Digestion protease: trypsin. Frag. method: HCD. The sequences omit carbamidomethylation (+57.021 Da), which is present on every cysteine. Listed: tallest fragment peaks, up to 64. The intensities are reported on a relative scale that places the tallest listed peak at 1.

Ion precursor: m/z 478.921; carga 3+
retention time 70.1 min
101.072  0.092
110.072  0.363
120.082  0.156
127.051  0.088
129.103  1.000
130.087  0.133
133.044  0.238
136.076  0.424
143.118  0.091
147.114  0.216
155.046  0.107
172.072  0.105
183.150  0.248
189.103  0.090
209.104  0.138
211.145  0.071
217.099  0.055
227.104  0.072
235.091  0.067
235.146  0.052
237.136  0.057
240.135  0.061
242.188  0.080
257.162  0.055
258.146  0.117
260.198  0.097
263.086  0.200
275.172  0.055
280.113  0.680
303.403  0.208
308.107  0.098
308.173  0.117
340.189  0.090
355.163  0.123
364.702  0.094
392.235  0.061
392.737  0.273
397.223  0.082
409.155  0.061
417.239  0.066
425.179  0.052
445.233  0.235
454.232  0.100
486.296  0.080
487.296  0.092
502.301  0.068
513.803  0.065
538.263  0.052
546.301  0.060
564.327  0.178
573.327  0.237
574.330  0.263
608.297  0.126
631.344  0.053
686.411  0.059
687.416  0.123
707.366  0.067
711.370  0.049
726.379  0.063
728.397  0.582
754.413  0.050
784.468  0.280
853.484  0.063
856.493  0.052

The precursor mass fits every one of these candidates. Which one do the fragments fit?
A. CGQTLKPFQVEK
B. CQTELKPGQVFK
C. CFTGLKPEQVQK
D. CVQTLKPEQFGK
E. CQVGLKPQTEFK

Option C, CFTGLKPEQVQK.

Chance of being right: 0.99
Labelled peaks: [(101.072, "immonium Q"), (120.082, "immonium F"), (129.103, "y1-18"), (130.087, "y1-17"), (133.044, "a1"), (147.114, "y1"), (257.162, "y2-18"), (258.146, "y2-17"), (275.172, "y2"), (280.113, "a2"), (308.107, "b2"), (355.163, "internal PEQ"), (364.702, "y6^2"), (409.155, "b3"), (454.232, "internal PEQV"), (502.301, "y4"), (513.803, "y9^2"), (564.327, "y10^2"), (631.344, "y5"), (711.370, "y6-17"), (728.397, "y6"), (856.493, "y7")]